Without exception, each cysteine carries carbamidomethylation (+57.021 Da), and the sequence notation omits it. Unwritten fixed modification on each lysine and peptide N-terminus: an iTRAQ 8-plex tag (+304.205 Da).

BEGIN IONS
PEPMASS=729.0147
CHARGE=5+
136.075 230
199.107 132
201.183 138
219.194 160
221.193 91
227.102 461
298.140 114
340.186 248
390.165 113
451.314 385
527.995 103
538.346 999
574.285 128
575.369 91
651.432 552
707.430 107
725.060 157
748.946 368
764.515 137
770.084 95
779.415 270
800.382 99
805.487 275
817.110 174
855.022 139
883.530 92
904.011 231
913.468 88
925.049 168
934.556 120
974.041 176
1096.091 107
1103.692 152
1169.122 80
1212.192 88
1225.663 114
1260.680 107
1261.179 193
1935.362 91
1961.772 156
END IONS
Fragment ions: imm(Y) 136.075 | TP internal 199.107 | PE internal 227.102 | APE internal 298.140 | PEI internal 340.186 | PEY internal 390.165 | y1 451.314 | y2 538.346 | PEYLA internal 574.285 | b5++ 575.369 | y3 651.432 | b7++ 707.430 | b8-H3PO4++ 748.946 | y4 764.515 | b9-H3PO4++ 805.487 | b10-H3PO4++ 855.022 | b11-H3PO4++ 883.530 | b10++ 904.011 | b12-H2O++ 974.041 | b14++ 1096.091 | y7 1103.692 | b17-H2O++ 1260.680 | b17-NH3++ 1261.179
Interpretation: VVVDKTYT(+79.97)LVGTPEYLAPEIILSK (medium); VVVDKT(+79.97)YTLVGTPEYLAPEIILSK (very low)
Observed mass: 3640.037 Da

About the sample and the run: Organism of origin: Phaeodactylum tricornutum. Mass spectrometer: LTQ Orbitrap Velos.